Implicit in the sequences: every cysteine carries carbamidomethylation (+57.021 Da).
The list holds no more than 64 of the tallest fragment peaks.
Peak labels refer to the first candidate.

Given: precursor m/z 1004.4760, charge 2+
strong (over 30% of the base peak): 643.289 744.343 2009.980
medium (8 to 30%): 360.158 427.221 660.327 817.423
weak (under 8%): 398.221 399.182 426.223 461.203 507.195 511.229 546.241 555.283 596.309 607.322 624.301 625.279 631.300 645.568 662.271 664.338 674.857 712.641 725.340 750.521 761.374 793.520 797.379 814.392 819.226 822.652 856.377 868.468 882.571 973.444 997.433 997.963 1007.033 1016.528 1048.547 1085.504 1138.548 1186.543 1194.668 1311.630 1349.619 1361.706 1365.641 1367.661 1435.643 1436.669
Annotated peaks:
| m/z | ion |
|---|---|
| 546.24 | y5 |
| 643.29 | y6 |
| 744.34 | y7 |
| 1435.64 | y14 |
| 660.33 | b7 |
| 761.37 | b8 |
| 1365.64 | b14 |
| 625.28 | y6-H2O |
| 555.28 | b6-H2O |
| 814.39 | b9-H2O |
| 427.22 | internal-DLTP |
Assignment: TDAATLSTAGFDLTPPTEAE
Conf.: probable, 90%
Alternatives: none found
Modified residues: none
Chemical formula: C86H134N20O35
Calculated monoisotopic mass: 2006.9320 Da
Precursor error: +2.7 ppm
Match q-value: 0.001
Source protein: Peptide methionine sulfoxide reductase MsrB (msrB, B8GY23)
Location: 2-21
Taxon: Caulobacter vibrioides
Residues whose order the peaks leave open: T1-L6, A9-L13, P16-E20

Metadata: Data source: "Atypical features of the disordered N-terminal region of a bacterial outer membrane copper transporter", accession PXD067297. Derived from Caulobacter vibrioides NA1000. Cleavage enzyme: trypsin. Spectra were acquired on timsTOF Pro.